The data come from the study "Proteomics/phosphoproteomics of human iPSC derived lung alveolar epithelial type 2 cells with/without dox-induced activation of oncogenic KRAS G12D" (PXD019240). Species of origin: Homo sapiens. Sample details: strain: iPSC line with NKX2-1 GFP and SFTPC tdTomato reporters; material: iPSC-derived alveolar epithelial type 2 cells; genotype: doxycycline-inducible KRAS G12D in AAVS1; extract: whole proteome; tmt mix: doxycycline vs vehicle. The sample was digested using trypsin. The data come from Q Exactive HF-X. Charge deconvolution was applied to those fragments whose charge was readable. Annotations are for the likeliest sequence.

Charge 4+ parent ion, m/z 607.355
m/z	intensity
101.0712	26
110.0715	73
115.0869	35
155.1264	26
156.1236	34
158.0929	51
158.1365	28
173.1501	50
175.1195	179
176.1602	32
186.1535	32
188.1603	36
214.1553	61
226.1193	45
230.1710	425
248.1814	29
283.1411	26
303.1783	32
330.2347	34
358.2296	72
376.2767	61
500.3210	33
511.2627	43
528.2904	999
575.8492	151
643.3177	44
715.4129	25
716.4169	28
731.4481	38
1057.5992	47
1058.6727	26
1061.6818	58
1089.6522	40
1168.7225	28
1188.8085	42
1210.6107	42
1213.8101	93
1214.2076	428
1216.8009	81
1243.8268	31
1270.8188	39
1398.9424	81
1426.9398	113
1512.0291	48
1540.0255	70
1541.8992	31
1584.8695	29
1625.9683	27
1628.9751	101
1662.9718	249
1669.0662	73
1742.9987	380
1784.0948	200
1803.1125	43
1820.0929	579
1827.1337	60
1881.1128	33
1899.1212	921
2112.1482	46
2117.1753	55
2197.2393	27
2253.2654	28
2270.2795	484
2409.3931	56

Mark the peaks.
| m/z | ion |
|---|---|
| 175.1195 | y1 +R |
| 303.1783 | y3 +GA |
| 528.2904 | y5 +PQ |
| 643.3177 | y6 +D |
| 1210.6107 | y11 |
| 358.2296 | b1 +(+229.16)-Q |
| 1216.8009 | b5 |
| 1426.9398 | b7 +PL |
| 1540.0255 | b8 +L |
| 1669.0662 | b9 +E |
| 1784.0948 | b10 +D |
| 1899.1212 | b11 +D |
| 158.0929 | y1-NH3 |
| 511.2627 | y5-NH3 |
| 1881.1128 | b11-H2O |
| 330.2347 | a1 |
| 1188.8085 | a5 |
| 1398.9424 | a7 |
| 1512.0291 | a8 |
| 226.1193 | internal-PQ |
| 283.1411 | internal-PQG |
| 101.0712 | imm Q |
| 230.1710 | cleaved tag |

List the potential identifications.
(+229.16)-QGSK(+229.16)K(+229.16)PLLEDDPQGAR
Estimated confidence: 99%

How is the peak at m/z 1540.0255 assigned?
The peak at m/z 1540.0255 belongs to b8, i.e. the first 8 residues (QGSKKPLL), charge 1+.

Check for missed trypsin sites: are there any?
1 missed: after K4.

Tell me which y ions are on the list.
y1, y3, y5, y6 and y11.

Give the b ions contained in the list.
b1, b5, b7, b8, b9, b10 and b11.